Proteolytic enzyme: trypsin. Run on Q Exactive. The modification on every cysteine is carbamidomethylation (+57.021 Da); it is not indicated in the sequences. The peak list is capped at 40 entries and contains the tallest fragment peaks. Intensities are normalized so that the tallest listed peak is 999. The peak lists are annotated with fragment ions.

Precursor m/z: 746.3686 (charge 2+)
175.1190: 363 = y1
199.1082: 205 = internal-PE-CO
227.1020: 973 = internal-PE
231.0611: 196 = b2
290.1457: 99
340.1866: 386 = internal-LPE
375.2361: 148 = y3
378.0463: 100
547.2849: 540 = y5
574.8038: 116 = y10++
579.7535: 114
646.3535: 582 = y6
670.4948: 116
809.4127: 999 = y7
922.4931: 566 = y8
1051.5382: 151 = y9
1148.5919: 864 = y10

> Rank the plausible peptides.
* DDLPEIYVGDTVR: 99%

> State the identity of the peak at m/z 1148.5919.
The identity of the m/z 1148.5919 peak is y10: the last 10 residues (PEIYVGDTVR), charge 1+.

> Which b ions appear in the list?
b2.

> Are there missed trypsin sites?
The peptide contains none.

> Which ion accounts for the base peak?
Assignment for m/z 809.4127: y7, i.e. the last 7 residues (YVGDTVR), charge 1+.